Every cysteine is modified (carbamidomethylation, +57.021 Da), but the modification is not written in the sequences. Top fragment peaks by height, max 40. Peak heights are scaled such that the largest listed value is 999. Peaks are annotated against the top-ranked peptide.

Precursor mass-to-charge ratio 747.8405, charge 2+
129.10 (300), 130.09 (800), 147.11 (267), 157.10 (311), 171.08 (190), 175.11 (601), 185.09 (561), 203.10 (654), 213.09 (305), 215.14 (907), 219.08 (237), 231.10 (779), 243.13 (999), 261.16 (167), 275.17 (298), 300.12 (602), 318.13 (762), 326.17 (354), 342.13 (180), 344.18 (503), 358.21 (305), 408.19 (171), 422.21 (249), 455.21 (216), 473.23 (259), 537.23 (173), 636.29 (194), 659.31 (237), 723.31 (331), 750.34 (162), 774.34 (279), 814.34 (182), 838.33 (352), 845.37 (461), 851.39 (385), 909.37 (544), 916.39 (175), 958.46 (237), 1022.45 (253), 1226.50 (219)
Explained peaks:
y1 +K 147.11
y2 +N 261.16
y3 +M(ox) 408.19
y6 +SNN 723.31
y7 +D 838.33
y8 +A 909.37
y9 +L 1022.45
b2 +LE 243.13
b3 +T 344.18
y1-H2O 129.10
y1-NH3 130.09
y6-CH4SO 659.31
y7-CH4SO 774.34
y8-CH4SO 845.37
y9-CH4SO 958.46
b3-H2O 326.17
b4-H2O 455.21
a2 215.14
internal ET-CO 203.10
internal ET-H2O 213.09
internal ET 231.10
Peptide candidates:
#1 LETELADSNNM(ox)NK (prob. 99%)
Mods: oxidation on M11 | Chemical formula: C59H99N17O26S | Error: -0.2 ppm | Cleavages seen: 9 of 12 | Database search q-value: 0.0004

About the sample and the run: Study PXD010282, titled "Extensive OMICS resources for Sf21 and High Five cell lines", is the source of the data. Organisms in this study: Spodoptera frugiperda and Trichoplusia ni. Sample conditions: strain: Sf21; material: cells; extract: tryptic peptides, high pH reversed-phase prefractionated; method: MaxQuant Andromeda peak list, HCD FTMS. Proteins were proteolysed with trypsin. The peak lists were processed by MaxQuant, which moves fragments of known charge to their 1+ m/z.